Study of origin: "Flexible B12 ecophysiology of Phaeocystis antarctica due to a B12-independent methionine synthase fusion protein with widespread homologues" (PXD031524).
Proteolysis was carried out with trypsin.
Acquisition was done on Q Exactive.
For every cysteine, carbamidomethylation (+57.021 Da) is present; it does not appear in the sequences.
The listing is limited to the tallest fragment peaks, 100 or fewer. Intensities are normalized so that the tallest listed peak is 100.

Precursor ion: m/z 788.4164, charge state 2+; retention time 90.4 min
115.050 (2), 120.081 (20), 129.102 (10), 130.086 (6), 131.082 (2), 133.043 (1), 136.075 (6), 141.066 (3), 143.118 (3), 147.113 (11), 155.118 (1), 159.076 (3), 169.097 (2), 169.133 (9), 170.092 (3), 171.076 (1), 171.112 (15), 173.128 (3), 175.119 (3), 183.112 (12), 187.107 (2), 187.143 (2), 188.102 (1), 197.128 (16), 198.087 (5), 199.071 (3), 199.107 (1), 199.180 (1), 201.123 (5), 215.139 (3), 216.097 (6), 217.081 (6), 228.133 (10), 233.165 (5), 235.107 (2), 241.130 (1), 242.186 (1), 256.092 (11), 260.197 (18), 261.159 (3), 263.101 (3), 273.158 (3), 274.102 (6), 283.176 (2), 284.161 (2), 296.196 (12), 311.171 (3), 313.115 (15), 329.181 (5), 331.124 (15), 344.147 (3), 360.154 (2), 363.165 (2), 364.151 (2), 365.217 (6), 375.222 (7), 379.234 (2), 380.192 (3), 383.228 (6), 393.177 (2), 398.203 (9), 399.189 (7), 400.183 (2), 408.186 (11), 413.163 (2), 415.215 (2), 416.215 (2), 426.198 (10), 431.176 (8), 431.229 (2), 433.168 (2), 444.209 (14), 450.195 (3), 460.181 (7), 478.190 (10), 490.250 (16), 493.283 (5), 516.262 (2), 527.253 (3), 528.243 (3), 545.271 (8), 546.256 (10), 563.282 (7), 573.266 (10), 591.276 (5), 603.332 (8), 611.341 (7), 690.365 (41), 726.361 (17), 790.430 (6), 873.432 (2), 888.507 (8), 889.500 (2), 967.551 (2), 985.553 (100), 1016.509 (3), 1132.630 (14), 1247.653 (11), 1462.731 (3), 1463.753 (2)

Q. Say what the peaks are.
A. 147.113 = y1, 260.197 = y2, 375.222 = y3, 490.250 = y4, 603.332 = y5, 690.365 = y6, 888.507 = y8, 985.553 = y9, 493.283 = y9(2+), 1132.630 = y10, 1247.653 = y11, 1462.731 = y14, 171.112 = b2, 228.133 = b3, 329.181 = b4, 444.209 = b5, 591.276 = b6, 129.102 = y1-H2O, 130.086 = y1-NH3, 242.186 = y2-H2O, 967.551 = y9-H2O, 311.171 = b4-H2O, 426.198 = b5-H2O, 573.266 = b6-H2O, 143.118 = a2, 416.215 = a5, 563.282 = a6, 115.050 = internal-GG, 131.082 = internal-GT-CO, 141.066 = internal-GT-H2O, 159.076 = internal-GT, 169.097 = internal-VS-H2O, 169.133 = internal-PV-CO, 173.128 = internal-SI-CO, 183.112 = internal-SI-H2O, 187.107 = internal-VS, 197.128 = internal-PV, 198.087 = internal-GGT-H2O, 199.071 = internal-TD-H2O, 201.123 = internal-SI, 216.097 = internal-GGT, 217.081 = internal-TD, 235.107 = internal-DF-CO, 256.092 = internal-GTD-H2O, 263.101 = internal-DF, 274.102 = internal-GTD, 296.196 = internal-PVV, 331.124 = internal-GGTD, 344.147 = internal-IDD, 360.154 = internal-DFP, 364.151 = internal-TDF, 383.228 = internal-PVVS, 415.215 = internal-VSID, 431.176 = internal-SIDD, 611.341 = internal-PVVSID, 120.081 = immonium F

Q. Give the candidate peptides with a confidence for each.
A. LGGTDFPVVSIDDLK (99%)

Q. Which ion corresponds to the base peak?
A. The annotation at m/z 985.553 is y9, which stands for the last 9 residues (PVVSIDDLK), charge 1+.

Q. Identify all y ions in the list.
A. y1, y2, y3, y4, y5, y6, y8, y9, y10, y11 and y14.

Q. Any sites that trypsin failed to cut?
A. Count: 0.